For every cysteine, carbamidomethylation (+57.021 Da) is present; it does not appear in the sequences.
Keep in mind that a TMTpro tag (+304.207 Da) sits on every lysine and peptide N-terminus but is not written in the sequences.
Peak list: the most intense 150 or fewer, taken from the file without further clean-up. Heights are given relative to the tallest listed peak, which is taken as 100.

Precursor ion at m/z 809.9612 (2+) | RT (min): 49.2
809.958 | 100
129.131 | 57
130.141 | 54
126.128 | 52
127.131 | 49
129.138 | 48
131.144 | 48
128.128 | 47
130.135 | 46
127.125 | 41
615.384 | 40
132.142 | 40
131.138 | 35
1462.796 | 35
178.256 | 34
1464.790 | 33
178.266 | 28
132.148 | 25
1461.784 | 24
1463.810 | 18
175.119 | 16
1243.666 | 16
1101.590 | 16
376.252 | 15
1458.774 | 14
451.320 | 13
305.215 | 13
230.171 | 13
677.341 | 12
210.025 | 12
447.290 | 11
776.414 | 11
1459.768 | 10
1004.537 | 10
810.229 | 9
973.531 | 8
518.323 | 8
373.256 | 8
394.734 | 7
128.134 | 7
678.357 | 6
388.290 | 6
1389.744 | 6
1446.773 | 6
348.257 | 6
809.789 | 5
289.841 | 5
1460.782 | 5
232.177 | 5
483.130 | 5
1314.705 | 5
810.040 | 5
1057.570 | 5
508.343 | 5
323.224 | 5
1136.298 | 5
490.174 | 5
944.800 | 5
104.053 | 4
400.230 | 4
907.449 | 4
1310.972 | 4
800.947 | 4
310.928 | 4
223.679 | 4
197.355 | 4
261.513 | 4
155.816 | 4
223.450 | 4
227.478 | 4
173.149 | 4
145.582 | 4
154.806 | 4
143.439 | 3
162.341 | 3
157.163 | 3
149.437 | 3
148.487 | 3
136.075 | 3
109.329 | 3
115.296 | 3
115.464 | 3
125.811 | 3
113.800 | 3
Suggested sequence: AAAGAAATDLEVVR (very high, 99%)
Mods: only the fixed ones
Monoisotopic mass: 1617.9011 Da
Precursor error: +4.2 ppm
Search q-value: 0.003
Protein match: GPI-anchor transamidase component PIGS (Pigs, Q6PD26)
Measured neutral mass: 1617.908 Da
Ion assignments: 126.128 (reporter ion), 127.125 (reporter ion), 127.131 (reporter ion), 128.128 (reporter ion), 128.134 (reporter ion), 129.131 (reporter ion), 129.138 (reporter ion), 130.135 (reporter ion), 130.141 (reporter ion), 131.138 (reporter ion), 131.144 (reporter ion), 132.142 (reporter ion), 132.148 (reporter ion), 175.119 (y1), 305.215 (whole tag), 348.257 (a1), 373.256 (y3), 376.252 (b1), 447.290 (b2), 518.323 (b3), 615.384 (y5), 800.947 (p-H2O++), 809.958 (p++), 973.531 (y9), 1004.537 (b9), 1101.590 (y11), 1243.666 (y13)

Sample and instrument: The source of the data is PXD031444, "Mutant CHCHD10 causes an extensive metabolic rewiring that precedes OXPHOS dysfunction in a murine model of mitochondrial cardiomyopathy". Species sampled: Mus musculus. Experimental condition: material: heart. Cleaved with trypsin. Instrument used: Orbitrap Fusion Lumos. Fragmentation used: HCD.